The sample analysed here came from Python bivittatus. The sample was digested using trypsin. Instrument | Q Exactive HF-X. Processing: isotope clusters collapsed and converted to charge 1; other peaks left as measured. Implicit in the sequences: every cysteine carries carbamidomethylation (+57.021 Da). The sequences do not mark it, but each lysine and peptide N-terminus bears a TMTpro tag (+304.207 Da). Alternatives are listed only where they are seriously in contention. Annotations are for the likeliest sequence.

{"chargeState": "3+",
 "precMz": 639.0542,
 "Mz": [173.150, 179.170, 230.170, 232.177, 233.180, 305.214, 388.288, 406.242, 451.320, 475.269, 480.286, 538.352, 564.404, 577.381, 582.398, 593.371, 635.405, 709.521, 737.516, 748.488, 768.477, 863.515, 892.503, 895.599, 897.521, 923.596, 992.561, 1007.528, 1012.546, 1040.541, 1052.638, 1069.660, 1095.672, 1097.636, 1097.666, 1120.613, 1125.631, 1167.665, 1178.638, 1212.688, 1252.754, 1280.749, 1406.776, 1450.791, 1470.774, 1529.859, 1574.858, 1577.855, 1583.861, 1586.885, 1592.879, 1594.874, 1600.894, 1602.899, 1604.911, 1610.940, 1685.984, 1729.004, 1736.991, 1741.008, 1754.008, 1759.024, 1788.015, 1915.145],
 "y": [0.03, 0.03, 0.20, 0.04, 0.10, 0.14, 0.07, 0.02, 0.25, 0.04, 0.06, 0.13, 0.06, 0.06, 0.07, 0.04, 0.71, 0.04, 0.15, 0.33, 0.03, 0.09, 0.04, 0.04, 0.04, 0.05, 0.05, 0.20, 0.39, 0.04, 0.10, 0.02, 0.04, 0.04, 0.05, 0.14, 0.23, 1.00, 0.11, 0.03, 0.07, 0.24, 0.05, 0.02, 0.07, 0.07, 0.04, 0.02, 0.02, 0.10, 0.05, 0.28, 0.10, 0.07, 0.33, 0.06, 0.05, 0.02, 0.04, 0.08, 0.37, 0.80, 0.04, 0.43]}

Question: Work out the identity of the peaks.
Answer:
b4 1167.665
y3 635.405
precursor 1915.145
y4 748.488
y1 451.320
b5 1280.749
b1 737.516
whole tag 305.214
y2 538.352
y7 1178.638
b3 1052.638
y5 863.515
a5 1252.754
b2 923.596
y6 992.561
a1 709.521
a2 895.599

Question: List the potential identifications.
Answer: KWEDLPSK
Est. probability: 99%

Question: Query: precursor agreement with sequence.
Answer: Expected m/z 639.0538; deviation +0.6 ppm.

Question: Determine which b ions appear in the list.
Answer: b1, b2, b3, b4 and b5.

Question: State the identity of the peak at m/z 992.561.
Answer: Ion: y6. m/z: 992.561. Corresponds to the last 6 residues (EDLPSK), charge 1+.

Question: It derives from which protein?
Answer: Adenylosuccinate synthetase (ADSSL1, A0A9F5IBB7), residues 279 to 286.